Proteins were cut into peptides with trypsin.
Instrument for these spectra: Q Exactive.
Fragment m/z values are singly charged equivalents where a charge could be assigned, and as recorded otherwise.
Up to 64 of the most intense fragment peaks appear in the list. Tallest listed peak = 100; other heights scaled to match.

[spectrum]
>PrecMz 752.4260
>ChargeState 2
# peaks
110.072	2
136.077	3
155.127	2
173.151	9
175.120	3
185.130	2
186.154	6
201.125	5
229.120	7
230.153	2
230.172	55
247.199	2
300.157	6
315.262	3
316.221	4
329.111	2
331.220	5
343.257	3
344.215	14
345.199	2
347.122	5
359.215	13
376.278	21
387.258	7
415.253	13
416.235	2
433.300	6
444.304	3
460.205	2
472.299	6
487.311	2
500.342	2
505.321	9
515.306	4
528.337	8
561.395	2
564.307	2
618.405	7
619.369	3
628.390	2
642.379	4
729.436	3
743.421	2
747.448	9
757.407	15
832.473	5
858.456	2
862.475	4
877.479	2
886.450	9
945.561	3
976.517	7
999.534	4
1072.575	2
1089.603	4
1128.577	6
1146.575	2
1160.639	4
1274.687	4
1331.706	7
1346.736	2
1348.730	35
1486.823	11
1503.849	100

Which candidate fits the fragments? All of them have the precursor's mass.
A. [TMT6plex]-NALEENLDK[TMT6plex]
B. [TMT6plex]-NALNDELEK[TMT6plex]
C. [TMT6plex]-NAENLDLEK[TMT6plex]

B, [TMT6plex]-NALNDELEK[TMT6plex]. Matching b and y ions: 8 for A, 16 for B and 10 for C.

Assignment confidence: 99%
Peak identities: [(1503.849, "p+"), (230.172, "whole tag"), (376.278, "y1+"), (757.407, "b5+"), (344.215, "b1+"), (415.253, "b2+"), (505.321, "y2+"), (747.448, "y4+"), (886.450, "b6+"), (528.337, "b3+"), (618.405, "y3+"), (387.258, "a2+"), (976.517, "y6+"), (1128.577, "b8+"), (999.534, "b7+"), (1089.603, "y7+"), (642.379, "b4+"), (1160.639, "y8+"), (316.221, "a1+"), (862.475, "y5+"), (729.436, "y4-H2O+"), (743.421, "p-H2O++"), (1072.575, "y7-NH3+"), (487.311, "y2-H2O+"), (500.342, "a3+"), (858.456, "a6+")]